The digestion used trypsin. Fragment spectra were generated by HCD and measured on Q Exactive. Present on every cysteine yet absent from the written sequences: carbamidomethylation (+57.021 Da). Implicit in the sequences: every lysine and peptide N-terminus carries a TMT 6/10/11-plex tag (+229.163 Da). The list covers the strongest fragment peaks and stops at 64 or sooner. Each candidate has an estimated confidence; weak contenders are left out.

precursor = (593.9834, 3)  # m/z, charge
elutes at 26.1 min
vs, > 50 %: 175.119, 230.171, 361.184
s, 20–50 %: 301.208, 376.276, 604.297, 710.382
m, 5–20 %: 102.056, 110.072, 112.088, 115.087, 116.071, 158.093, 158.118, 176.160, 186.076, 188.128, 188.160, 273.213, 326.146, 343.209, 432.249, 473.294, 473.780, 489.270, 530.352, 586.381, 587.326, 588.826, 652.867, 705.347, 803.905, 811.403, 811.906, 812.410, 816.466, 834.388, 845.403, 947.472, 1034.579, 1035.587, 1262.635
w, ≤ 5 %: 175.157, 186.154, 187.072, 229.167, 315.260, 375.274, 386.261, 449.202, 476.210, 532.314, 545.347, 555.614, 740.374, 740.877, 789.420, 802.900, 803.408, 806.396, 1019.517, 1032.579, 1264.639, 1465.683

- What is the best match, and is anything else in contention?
  AMGDTEIKDGER
Match confidence: almost certain, 99%

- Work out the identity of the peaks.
  102.06 = imm. E; 112.09 = imm. R-NH3; 158.09 = y(1)-NH3+; 175.12 = y(1)+; 187.07 = internal-GE; 230.17 = intact tag; 273.21 = a(1)+; 301.21 = b(1)+; 361.18 = y(3)+; 432.25 = b(2)+; 473.29 = internal-KD; 473.78 = y(6)++; 476.21 = y(4)+; 489.27 = b(3)+; 586.38 = internal-IKD; 588.83 = y(8)++; 604.30 = b(4)+; 652.87 = b(8)++; 705.35 = b(5)+; 710.38 = b(9)++; 740.37 = y(11)++; 740.88 = y(11)++ M+1; 803.41 = b(11)++; 803.91 = b(11)++ M+1; 806.40 = a(6)+; 834.39 = b(6)+; 947.47 = b(7)+

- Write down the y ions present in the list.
  y1, y3, y4, y6, y8 and y11.

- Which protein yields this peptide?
  Coatomer subunit beta' (Copb2, O55029), residues 329 to 340.